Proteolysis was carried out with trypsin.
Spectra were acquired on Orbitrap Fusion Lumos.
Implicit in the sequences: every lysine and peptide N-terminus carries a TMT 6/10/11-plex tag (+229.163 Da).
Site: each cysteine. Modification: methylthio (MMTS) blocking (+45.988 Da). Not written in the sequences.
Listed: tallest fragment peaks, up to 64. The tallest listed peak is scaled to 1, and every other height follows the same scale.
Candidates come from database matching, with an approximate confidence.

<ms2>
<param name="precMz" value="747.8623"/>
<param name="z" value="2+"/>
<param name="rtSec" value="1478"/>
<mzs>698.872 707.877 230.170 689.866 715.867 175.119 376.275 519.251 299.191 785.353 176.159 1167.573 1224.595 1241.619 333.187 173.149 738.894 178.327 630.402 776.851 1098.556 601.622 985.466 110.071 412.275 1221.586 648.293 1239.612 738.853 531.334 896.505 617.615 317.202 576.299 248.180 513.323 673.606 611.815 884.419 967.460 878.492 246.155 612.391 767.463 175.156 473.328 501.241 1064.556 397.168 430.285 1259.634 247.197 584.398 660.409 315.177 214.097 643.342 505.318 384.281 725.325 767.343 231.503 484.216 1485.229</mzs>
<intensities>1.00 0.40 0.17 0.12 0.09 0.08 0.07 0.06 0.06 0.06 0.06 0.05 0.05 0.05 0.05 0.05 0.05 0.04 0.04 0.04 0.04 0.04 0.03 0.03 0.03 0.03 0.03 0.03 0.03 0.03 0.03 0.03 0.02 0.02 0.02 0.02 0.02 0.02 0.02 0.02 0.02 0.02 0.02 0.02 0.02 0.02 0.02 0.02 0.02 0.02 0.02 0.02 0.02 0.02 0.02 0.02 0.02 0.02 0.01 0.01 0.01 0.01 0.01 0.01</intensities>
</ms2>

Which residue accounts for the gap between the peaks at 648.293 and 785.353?
Observed difference: 137.060. Matching residue: histidine (H). Residue mass: 137.059.

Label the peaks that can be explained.
175.119 (y1 +R), 246.155 (y2 +A), 333.187 (y3 +S), 519.251 (y5 +GE), 648.293 (y6 +E), 785.353 (y7 +H), 884.419 (y8 +V), 985.466 (y9 +T), 1098.556 (y10 +I), 397.168 (b1 +S[+79.9663]), 315.177 (y3-H2O), 501.241 (y5-H2O), 767.343 (y7-H2O), 967.460 (y9-H2O), 412.275 (b2-H3PO4), 513.323 (b3-H3PO4), 612.391 (b4-H3PO4), 878.492 (b6-H3PO4), 1064.556 (b8-H3PO4), 576.299 (b9-H3PO4²⁺), 611.815 (b10-H3PO4²⁺), 698.872 (parent-H3PO4²⁺), 738.853 (parent-H2O²⁺), 110.071 (Imm-H), 230.170 (cleaved tag)

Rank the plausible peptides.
{"S[+79.9663]ITVHEGESAR": "95%"}

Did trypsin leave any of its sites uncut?
The peptide contains none.